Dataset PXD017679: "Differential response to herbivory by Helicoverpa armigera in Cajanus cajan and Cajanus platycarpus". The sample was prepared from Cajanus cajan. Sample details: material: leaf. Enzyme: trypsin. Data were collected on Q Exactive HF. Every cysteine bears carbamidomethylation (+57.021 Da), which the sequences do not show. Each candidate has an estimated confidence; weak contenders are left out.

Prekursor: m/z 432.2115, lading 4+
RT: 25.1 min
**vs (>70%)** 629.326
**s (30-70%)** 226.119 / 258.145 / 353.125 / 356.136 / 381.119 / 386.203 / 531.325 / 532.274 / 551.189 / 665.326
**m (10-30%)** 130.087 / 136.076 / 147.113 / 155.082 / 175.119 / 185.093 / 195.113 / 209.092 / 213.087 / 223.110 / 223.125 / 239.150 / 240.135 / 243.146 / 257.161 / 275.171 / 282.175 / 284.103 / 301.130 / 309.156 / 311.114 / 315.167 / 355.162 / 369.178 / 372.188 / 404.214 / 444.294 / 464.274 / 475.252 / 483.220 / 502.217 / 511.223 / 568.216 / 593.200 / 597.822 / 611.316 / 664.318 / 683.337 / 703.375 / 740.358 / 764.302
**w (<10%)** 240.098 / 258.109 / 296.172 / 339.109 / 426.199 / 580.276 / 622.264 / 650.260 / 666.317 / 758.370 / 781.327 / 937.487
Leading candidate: NYHPDVNKEPGAEQK (99%)
Chemical formula: C74H112N22O26 | Theoretical neutral mass: 1724.8118 Da | Precursor error: +2.9 ppm | Backbone bonds with an ion: 7 of 14 | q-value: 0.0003 | Observed mass: 1724.817 Da
Ion assignments:
  147.113 y_1
  275.171 y_2
  404.214 y_3
  475.252 y_4
  532.274 y_5
  629.326 y_6
  315.167 y_6++
  758.370 y_7
  130.087 y_1-NH3
  257.161 y_2-H2O
  258.145 y_2-NH3
  386.203 y_3-H2O
  611.316 y_6-H2O
  740.358 y_7-H2O
  226.119 int(PGA)
  240.098 int(GAE-H2O)
  258.109 int(GAE)
  355.162 int(EPGA)
  372.188 int(NKE)
  426.199 int(PDVN)
  483.220 int(PGAEQ)
  683.337 int(PDVNKE)
  136.076 immonium Y